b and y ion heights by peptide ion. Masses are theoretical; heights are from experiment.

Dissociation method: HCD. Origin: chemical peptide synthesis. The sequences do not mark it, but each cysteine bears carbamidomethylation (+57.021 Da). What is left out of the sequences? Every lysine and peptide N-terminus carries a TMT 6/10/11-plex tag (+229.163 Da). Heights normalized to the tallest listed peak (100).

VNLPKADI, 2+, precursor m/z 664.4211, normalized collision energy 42
mz: 329.239, int: 46, label: b1
mz: 443.282, int: 100, label: b2
mz: 505.842, int: 14, label: b5++
mz: 541.360, int: 9, label: b6++
mz: 556.366, int: 57, label: b3
mz: 598.874, int: 39, label: b7++
mz: 653.418, int: 4, label: b4
mz: 675.424, int: 6, label: y4
mz: 772.477, int: 89, label: y5
mz: 885.561, int: 9, label: y6
mz: 999.604, int: 12, label: y7

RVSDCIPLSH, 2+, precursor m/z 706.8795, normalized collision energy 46
mz: 156.077, int: 100, label: y1
mz: 243.109, int: 29, label: y2
mz: 356.193, int: 3, label: y3
mz: 386.271, int: 11, label: b1
mz: 424.218, int: 21, label: b5++
mz: 453.246, int: 3, label: y4
mz: 572.372, int: 6, label: b3
mz: 687.399, int: 69, label: b4
mz: 847.429, int: 18, label: b5
mz: 960.513, int: 5, label: b6

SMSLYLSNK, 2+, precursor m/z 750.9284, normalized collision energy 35
mz: 317.202, int: 73, label: b1
mz: 376.276, int: 59, label: y1
mz: 448.243, int: 50, label: b2
mz: 490.319, int: 41, label: y2
mz: 535.275, int: 95, label: b3
mz: 577.351, int: 95, label: y3
mz: 648.359, int: 100, label: b4
mz: 690.435, int: 59, label: y4
mz: 811.422, int: 95, label: b5
mz: 853.498, int: 59, label: y5
mz: 924.506, int: 50, label: b6
mz: 966.582, int: 18, label: y6
mz: 1011.538, int: 18, label: b7
mz: 1053.614, int: 23, label: y7
mz: 1125.581, int: 9, label: b8
mz: 1184.655, int: 14, label: y8

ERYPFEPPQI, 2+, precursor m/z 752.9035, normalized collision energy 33
mz: 260.160, int: 3, label: y2
mz: 357.213, int: 25, label: y3
mz: 359.213, int: 3, label: b1
mz: 454.266, int: 100, label: y4
mz: 461.753, int: 7, label: b5++
mz: 515.314, int: 8, label: b2
mz: 526.274, int: 45, label: b6++
mz: 574.801, int: 67, label: b7++
mz: 623.327, int: 20, label: b8++
mz: 678.377, int: 7, label: b3
mz: 687.356, int: 41, label: b9++
mz: 827.430, int: 2, label: y7
mz: 922.498, int: 7, label: b5
mz: 990.493, int: 1, label: y8
mz: 1051.541, int: 53, label: b6
mz: 1146.594, int: 2, label: y9
mz: 1148.594, int: 3, label: b7

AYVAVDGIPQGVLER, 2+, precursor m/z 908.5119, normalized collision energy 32
mz: 175.119, int: 24, label: y1
mz: 301.207, int: 38, label: b1
mz: 304.162, int: 2, label: y2
mz: 417.246, int: 5, label: y3
mz: 464.271, int: 46, label: b2
mz: 563.339, int: 49, label: b3
mz: 573.336, int: 5, label: y5
mz: 634.376, int: 39, label: b4
mz: 701.394, int: 1, label: y6
mz: 733.445, int: 22, label: b5
mz: 798.447, int: 49, label: y7
mz: 848.472, int: 69, label: b6
mz: 905.493, int: 27, label: b7
mz: 911.531, int: 3, label: y8
mz: 968.552, int: 100, label: y9
mz: 1018.577, int: 52, label: b8
mz: 1083.579, int: 27, label: y10
mz: 1182.648, int: 20, label: y11
mz: 1243.688, int: 3, label: b10
mz: 1253.685, int: 43, label: y12
mz: 1300.710, int: 2, label: b11
mz: 1352.753, int: 20, label: y13
mz: 1399.778, int: 2, label: b12
mz: 1512.862, int: 1, label: b13
mz: 1515.817, int: 21, label: y14
mz: 1641.905, int: 5, label: b14

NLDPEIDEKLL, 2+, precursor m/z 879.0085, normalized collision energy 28
mz: 344.213, int: 9, label: b1
mz: 457.297, int: 9, label: b2
mz: 572.324, int: 100, label: b3
mz: 602.444, int: 5, label: y3
mz: 669.377, int: 1, label: b4
mz: 731.486, int: 17, label: y4
mz: 756.919, int: 19, label: b9++
mz: 798.419, int: 3, label: b5
mz: 813.461, int: 25, label: b10++
mz: 846.513, int: 5, label: y5
mz: 911.504, int: 2, label: b6
mz: 959.597, int: 3, label: y6
mz: 1026.531, int: 10, label: b7
mz: 1155.573, int: 2, label: b8
mz: 1185.693, int: 53, label: y8
mz: 1300.720, int: 5, label: y9
mz: 1413.804, int: 2, label: y10

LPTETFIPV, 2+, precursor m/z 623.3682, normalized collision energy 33
mz: 215.139, int: 100, label: y2
mz: 328.223, int: 1, label: y3
mz: 343.254, int: 10, label: b1
mz: 541.355, int: 2, label: b3
mz: 670.397, int: 6, label: b4
mz: 771.445, int: 19, label: b5
mz: 918.513, int: 43, label: b6
mz: 1031.597, int: 25, label: b7

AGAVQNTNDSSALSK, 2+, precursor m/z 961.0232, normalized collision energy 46
mz: 301.207, int: 32, label: b1
mz: 358.229, int: 67, label: b2
mz: 376.276, int: 22, label: y1
mz: 429.266, int: 100, label: b3
mz: 463.308, int: 26, label: y2
mz: 528.334, int: 38, label: b4
mz: 576.392, int: 11, label: y3
mz: 647.429, int: 5, label: y4
mz: 656.393, int: 20, label: b5
mz: 734.461, int: 4, label: y5
mz: 770.436, int: 9, label: b6
mz: 821.493, int: 6, label: y6
mz: 871.484, int: 2, label: b7
mz: 936.520, int: 1, label: y7
mz: 985.526, int: 2, label: b8
mz: 1100.553, int: 4, label: b9

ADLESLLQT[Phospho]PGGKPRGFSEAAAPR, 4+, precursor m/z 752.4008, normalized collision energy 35
mz: 175.119, int: 10, label: y1
mz: 272.172, int: 6, label: y2
mz: 301.207, int: 5, label: b1
mz: 416.234, int: 15, label: b2
mz: 485.283, int: 8, label: y5
mz: 524.965, int: 3, label: y13+++
mz: 529.318, int: 10, label: b3
mz: 576.323, int: 100, label: y15+++
mz: 579.804, int: 8, label: y11++
mz: 658.361, int: 25, label: b4
mz: 701.385, int: 4, label: b15+++
mz: 720.392, int: 4, label: b16+++
mz: 745.393, int: 40, label: b5
mz: 815.455, int: 9, label: y14++
mz: 858.477, int: 31, label: b6
mz: 863.981, int: 51, label: y15++
mz: 971.561, int: 15, label: b7
mz: 1099.620, int: 5, label: b8

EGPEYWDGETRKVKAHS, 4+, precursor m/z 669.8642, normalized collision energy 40
mz: 106.050, int: 2, label: y1
mz: 243.109, int: 21, label: y2
mz: 314.146, int: 7, label: y3
mz: 359.213, int: 47, label: b1
mz: 416.234, int: 71, label: b2
mz: 462.298, int: 39, label: y8+++
mz: 513.287, int: 7, label: b3
mz: 524.319, int: 100, label: y10+++
mz: 564.369, int: 10, label: y6++
mz: 624.688, int: 6, label: y12+++
mz: 642.330, int: 95, label: b4
mz: 671.404, int: 13, label: y4
mz: 679.042, int: 6, label: y13+++
mz: 692.943, int: 7, label: y8++
mz: 770.472, int: 5, label: y5
mz: 773.415, int: 11, label: y16+++
mz: 785.975, int: 33, label: y10++
mz: 805.393, int: 45, label: b5
mz: 812.116, int: 12, label: b15+++
mz: 843.489, int: 20, label: y11++
mz: 936.528, int: 13, label: y12++
mz: 1018.060, int: 8, label: y13++
mz: 1082.581, int: 6, label: y14++
mz: 1106.499, int: 35, label: b7

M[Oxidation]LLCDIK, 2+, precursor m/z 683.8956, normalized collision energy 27
mz: 376.276, int: 28, label: y1
mz: 377.206, int: 20, label: b1
mz: 489.360, int: 100, label: y2
mz: 490.290, int: 12, label: b2
mz: 603.374, int: 16, label: b3
mz: 604.387, int: 12, label: y3
mz: 763.404, int: 4, label: b4
mz: 764.417, int: 19, label: y4
mz: 877.501, int: 9, label: y5
mz: 878.431, int: 34, label: b5
mz: 990.586, int: 9, label: y6

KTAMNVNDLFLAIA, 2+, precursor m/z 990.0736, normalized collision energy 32
mz: 203.139, int: 2, label: y2
mz: 587.428, int: 1, label: b1
mz: 609.357, int: 5, label: b7++
mz: 666.871, int: 100, label: b8++
mz: 723.413, int: 100, label: b9++
mz: 796.947, int: 97, label: b10++
mz: 853.489, int: 41, label: b11++
mz: 889.008, int: 20, label: b12++
mz: 890.553, int: 1, label: b4
mz: 1004.596, int: 2, label: b5
mz: 1103.665, int: 2, label: b6
mz: 1217.708, int: 1, label: b7
mz: 1332.735, int: 3, label: b8
mz: 1445.819, int: 2, label: b9
mz: 1592.887, int: 1, label: b10